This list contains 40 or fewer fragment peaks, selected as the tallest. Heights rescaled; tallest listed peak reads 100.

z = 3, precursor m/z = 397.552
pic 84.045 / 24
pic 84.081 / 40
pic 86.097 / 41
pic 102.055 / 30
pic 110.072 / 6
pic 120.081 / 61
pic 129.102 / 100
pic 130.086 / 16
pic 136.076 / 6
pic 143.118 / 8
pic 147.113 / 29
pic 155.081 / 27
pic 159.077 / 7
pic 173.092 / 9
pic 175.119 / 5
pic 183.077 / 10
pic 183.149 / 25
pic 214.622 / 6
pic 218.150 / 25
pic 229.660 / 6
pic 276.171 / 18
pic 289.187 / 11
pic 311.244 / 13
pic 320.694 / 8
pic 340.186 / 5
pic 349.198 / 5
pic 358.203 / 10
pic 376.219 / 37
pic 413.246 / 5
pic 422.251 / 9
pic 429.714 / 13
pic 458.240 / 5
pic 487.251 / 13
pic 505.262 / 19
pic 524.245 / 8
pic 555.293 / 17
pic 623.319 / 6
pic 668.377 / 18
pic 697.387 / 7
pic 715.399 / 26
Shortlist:
* EAFKPIESAAK [very strong, 99%]
Chemical formula: C54H87N13O17
Calculated mass: 1189.6343 Da
Backbone bonds with an ion: 7 of 10
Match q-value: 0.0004
Precursor neutral mass: 1189.634 Da
Marked peaks:
pic 84.045 / 24 immonium E-H2O
pic 84.081 / 40 immonium K-NH3
pic 86.097 / 41 immonium L/I
pic 102.055 / 30 a(1)
pic 110.072 / 6 unassigned
pic 120.081 / 61 immonium F
pic 129.102 / 100 y(1)-H2O
pic 130.086 / 16 y(1)-NH3
pic 136.076 / 6 unassigned
pic 143.118 / 8 unassigned
pic 147.113 / 29 y(1)
pic 155.081 / 27 unassigned
pic 159.077 / 7 int(SA)
pic 173.092 / 9 a(2)
pic 175.119 / 5 unassigned
pic 183.077 / 10 b(2)-H2O
pic 183.149 / 25 unassigned
pic 214.622 / 6 unassigned
pic 218.150 / 25 y(2)
pic 229.660 / 6 unassigned
pic 276.171 / 18 int(FK)
pic 289.187 / 11 y(3)
pic 311.244 / 13 unassigned
pic 320.694 / 8 unassigned
pic 340.186 / 5 int(PIE)
pic 349.198 / 5 y(7)-H2O^2+
pic 358.203 / 10 y(7)^2+
pic 376.219 / 37 y(4)
pic 413.246 / 5 y(8)-H2O^2+
pic 422.251 / 9 y(8)^2+
pic 429.714 / 13 unassigned
pic 458.240 / 5 b(4)-H2O
pic 487.251 / 13 b(9)^2+
pic 505.262 / 19 y(5)
pic 524.245 / 8 unassigned
pic 555.293 / 17 b(5)-H2O
pic 623.319 / 6 unassigned
pic 668.377 / 18 b(6)-H2O
pic 697.387 / 7 y(7)-H2O
pic 715.399 / 26 y(7)

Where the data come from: Organism(s): Methylocystis hydrogenophila. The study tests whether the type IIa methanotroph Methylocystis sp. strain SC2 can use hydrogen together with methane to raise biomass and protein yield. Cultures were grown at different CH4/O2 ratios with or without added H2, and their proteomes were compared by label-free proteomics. Sample conditions: strain: SC2; material: cells. Proteins were proteolysed with trypsin. Instrument of acquisition: Q Exactive.